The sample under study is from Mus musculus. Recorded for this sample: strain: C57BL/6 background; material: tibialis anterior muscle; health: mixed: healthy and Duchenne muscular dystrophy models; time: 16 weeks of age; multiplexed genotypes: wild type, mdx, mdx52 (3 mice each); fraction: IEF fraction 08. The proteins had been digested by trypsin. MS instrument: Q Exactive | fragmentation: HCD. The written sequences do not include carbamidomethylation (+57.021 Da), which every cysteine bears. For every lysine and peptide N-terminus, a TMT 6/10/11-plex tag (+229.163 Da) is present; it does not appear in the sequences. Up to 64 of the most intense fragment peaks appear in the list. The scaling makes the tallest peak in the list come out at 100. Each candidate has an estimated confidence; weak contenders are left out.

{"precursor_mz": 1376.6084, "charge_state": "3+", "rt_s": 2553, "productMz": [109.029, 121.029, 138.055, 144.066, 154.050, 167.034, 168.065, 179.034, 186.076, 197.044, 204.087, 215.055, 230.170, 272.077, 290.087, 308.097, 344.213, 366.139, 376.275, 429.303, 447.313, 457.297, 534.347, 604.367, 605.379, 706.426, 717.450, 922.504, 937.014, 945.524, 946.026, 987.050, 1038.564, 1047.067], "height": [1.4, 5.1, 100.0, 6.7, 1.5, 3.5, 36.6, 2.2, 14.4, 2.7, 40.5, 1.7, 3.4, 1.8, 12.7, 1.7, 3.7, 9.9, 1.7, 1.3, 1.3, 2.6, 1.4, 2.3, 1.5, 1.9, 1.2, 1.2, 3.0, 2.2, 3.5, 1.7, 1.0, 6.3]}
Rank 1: NLFLN(+2236.76)HSETASAK via the M+1 peak
ID confidence: probable, 90%
Modifications: an N-glycan of composition HexNAc4Hex5NeuGc2 on N5
Elemental formula: C162[13C]8H274N26[15N]2O88
Calculated mass: 4125.8035 Da
Bonds covered: 10 of 12
Species: Mus musculus
Neutral mass: 4126.803 Da (M+1 peak)
Residues the ladder does not order: N5-H6, S7-E8
Fragment matches: 138.055 is ox HexNAc fragment; 144.066 is ox HexNAc fragment; 168.065 is ox HexNAc-2H2O; 186.076 is ox HexNAc-H2O; 204.087 is ox HexNAc; 230.170 is whole tag; 290.087 is ox NeuGc-H2O; 308.097 is ox NeuGc; 344.213 is b1; 366.139 is ox HexHexNAc; 376.275 is y1; 429.303 is a2; 447.313 is y2; 457.297 is b2; 534.347 is y3; 604.367 is b3; 605.379 is y4; 706.426 is y5; 717.450 is b4; 922.504 is y7; 945.524 is Y0 2+; 946.026 is Y0 2+ 13C; 1038.564 is b7-NH3; 1047.067 is Y1 2+